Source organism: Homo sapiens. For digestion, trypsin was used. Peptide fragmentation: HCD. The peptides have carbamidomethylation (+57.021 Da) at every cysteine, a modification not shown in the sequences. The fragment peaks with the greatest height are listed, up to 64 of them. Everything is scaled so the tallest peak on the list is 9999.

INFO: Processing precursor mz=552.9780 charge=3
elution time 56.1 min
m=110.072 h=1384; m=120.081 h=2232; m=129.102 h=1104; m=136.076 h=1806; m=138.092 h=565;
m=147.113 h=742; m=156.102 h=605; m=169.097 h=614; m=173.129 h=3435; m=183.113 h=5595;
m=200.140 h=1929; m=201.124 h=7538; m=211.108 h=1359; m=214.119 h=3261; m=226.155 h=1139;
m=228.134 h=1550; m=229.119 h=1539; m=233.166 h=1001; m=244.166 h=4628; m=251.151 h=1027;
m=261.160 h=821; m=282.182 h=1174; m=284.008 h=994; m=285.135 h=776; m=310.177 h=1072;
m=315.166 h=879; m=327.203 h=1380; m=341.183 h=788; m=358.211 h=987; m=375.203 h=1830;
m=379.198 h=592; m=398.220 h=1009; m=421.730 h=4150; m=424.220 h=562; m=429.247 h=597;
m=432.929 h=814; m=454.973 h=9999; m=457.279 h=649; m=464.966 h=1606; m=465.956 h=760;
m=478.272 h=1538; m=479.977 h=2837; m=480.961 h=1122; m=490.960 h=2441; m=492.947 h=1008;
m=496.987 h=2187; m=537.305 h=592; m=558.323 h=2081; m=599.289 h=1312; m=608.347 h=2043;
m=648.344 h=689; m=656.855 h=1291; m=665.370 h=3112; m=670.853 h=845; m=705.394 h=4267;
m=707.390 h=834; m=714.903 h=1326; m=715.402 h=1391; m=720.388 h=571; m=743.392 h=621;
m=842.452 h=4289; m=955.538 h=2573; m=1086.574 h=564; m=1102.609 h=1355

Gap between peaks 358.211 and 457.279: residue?
The distance between the peaks is 99.068, which fits the residue mass of valine (V), 99.068.

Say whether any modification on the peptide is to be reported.
No reportable modification.

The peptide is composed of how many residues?
14 residues long.

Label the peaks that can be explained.
- 110.07: immonium H
- 120.08: immonium F
- 129.10: y1-H2O
- 147.11: y1
- 200.14: NL-CO internal
- 201.12: a2
- 211.11: b2-H2O
- 214.12: VN internal
- 226.16: y2-H2O
- 228.13: NL internal
- 229.12: b2
- 233.17: LF-CO internal
- 244.17: y2
- 251.15: LH internal
- 261.16: LF internal
- 285.14: HF internal
- 310.18: b3-H2O
- 315.17: TVN internal
- 327.20: VNL internal
- 341.18: y3-NH3
- 358.21: y3
- 375.20: NLF internal
- 398.22: FLH internal
- 421.73: y7^2+
- 424.22: b4-H2O
- 457.28: y4
- 478.27: y8^2+
- 537.31: b5-H2O
- 558.32: y5
- 608.35: y10^2+
- 656.86: y11-NH3^2+
- 665.37: y11^2+
- 705.39: y6
- 714.90: y12^2+
- 715.40: y12^2+ 13C
- 842.45: y7
- 955.54: y8
- 1102.61: y9

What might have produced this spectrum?
EVVNLFLHFTVNPK
Assignment confidence: very strong, 99%